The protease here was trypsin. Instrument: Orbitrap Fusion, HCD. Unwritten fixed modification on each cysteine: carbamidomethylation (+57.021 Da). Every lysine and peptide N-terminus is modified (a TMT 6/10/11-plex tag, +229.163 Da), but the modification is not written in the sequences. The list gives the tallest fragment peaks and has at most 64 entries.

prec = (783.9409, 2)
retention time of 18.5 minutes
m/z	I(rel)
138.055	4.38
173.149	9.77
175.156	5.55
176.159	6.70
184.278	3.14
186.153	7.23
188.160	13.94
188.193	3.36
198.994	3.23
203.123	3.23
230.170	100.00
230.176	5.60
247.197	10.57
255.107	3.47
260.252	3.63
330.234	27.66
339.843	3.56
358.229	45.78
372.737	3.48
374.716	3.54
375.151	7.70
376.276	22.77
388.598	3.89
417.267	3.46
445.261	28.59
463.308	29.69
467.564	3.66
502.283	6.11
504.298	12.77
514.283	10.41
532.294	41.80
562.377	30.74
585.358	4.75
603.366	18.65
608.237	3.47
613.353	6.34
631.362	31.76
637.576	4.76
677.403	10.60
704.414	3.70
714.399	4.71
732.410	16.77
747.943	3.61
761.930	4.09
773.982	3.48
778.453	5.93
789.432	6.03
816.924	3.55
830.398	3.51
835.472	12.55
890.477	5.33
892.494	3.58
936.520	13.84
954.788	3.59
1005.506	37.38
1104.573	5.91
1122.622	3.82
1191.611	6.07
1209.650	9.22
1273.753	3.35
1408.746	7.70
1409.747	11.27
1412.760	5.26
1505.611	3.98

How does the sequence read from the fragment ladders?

Precursor at m/z 783.9409 and 2+, hence neutral mass 1565.867 Da.

y series, reading in from the C-terminus, initial value water plus a proton (19.018):
y1 376.276: +357.258 = K(+229.16)
y2 463.308: +87.032 = S
y3 562.377: +99.069 = V
y4 677.403: +115.026 = D
y5 778.453: +101.050 = T
y6 835.472: +57.019 = G
y7 936.520: +101.048 = T
y9 1122.622: +186.102 = a gap that could be S + V
y10 1209.650: +87.028 = S
Remaining mass between the last y ion and MH+: 357.22 = Q with the terminal +229.16

b series read N-terminus first; origin at a proton (1.007):
b1 358.229: +357.222 = Q with the terminal +229.16
b2 445.261: +87.032 = S
b3 532.294: +87.033 = S
b4 631.362: +99.068 = V
b5 732.410: +101.048 = T
b6 789.432: +57.022 = G
b7 890.477: +101.045 = T
b8 1005.506: +115.029 = D
b9 1104.573: +99.067 = V
b10 1191.611: +87.038 = S
Last b -> MH+ - H2O (whole peptide): 357.25 = K(+229.16)

The matched sequence, QSSVTGTDVSK, has a theoretical mass of 1565.867 Da.

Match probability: 99%
Assigned peaks: 230.17 tag ion; 358.23 b1; 532.29 b3; 1005.51 b8; 631.36 b4; 562.38 y3; 463.31 y2; 445.26 b2; 330.23 a1; 376.28 y1; 603.37 a4; 732.41 b5; 936.52 y7; 504.30 a3; 835.47 y6; 677.40 y4; 514.28 b3-H2O; 1209.65 y10; 375.15 TGTD internal; 613.35 b4-H2O; 1191.61 b10; 789.43 b6; 778.45 y5; 1104.57 b9; 890.48 b7; 714.40 b5-H2O; 1122.62 y9; 704.41 a5; 417.27 a2